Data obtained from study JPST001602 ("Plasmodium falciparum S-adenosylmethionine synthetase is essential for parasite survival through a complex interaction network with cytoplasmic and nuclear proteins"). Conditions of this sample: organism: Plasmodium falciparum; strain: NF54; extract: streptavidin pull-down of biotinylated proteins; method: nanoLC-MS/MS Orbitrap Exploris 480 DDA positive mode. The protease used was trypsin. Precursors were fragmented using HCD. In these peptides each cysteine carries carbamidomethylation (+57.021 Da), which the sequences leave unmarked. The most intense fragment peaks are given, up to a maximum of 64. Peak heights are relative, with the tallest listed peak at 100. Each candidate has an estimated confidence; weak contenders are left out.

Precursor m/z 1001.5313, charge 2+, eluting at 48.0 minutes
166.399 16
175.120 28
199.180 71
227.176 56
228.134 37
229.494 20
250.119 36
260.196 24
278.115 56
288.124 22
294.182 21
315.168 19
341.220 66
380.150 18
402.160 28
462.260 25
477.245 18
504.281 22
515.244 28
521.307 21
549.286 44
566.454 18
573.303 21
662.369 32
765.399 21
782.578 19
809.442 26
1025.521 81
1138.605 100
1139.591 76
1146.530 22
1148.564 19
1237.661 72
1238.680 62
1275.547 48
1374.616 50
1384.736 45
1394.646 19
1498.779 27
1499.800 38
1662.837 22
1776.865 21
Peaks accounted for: 1138.605 is y10, 1025.521 is y9, 1237.661 is y11, 199.180 is a2, 341.220 is b3, 278.115 is internal NY, 227.176 is b2, 1384.736 is y12, 549.286 is y5, 228.134 is internal IN, 250.119 is internal NY-CO, 662.369 is y6, 1498.779 is y13, 809.442 is y7, 462.260 is y4, 260.196 is y2, 504.281 is b4, 765.399 is b6
Leading candidate: LINYNFVISEFLSSDLK
Match confidence: very high, 99%
Modified residues: none
Mass error: +1.1 ppm
Intensity explained: 56%
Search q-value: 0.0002
Precursor neutral mass: 2001.048 Da
Residues the ladder does not order: S9-E10, S14-D15, L16-K17